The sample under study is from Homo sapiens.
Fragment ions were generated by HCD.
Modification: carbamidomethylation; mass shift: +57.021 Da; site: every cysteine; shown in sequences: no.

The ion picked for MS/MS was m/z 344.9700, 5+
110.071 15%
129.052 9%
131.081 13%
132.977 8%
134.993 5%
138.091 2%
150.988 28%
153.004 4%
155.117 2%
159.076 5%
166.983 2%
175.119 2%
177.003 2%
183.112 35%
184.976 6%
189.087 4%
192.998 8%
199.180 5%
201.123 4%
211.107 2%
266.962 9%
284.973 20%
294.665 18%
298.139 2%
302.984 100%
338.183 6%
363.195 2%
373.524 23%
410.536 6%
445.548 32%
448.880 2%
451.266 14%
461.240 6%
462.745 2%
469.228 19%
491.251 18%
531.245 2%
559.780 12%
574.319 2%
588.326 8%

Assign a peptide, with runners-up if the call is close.
1. EVSASEHGAQHHIYR | almost certain, 99%

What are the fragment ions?
175.119: y1+
338.183: y2+
451.266: y3+
588.326: y4+
294.665: y4++
363.195: y5++
462.745: y7++
491.251: y8++
559.780: y9++
373.524: y9+++
445.548: y11+++
469.228: y12+++
211.107: b2-H2O+
298.139: b3-H2O+
201.123: a2+
110.071: H immonium

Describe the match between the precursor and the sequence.
By calculation the m/z is 344.9688, which means an error of +3.4 ppm.

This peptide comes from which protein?
Transcriptional enhancer factor TEF-3 (TEAD4, Q15561), residues 416 to 430.

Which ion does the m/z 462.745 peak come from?
m/z: 462.745 | Ion: y7++ | Description: the last 7 residues (AQHHIYR), charge 2+

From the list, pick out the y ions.
y1, y2, y3, y4, y5, y7, y8, y9, y11 and y12.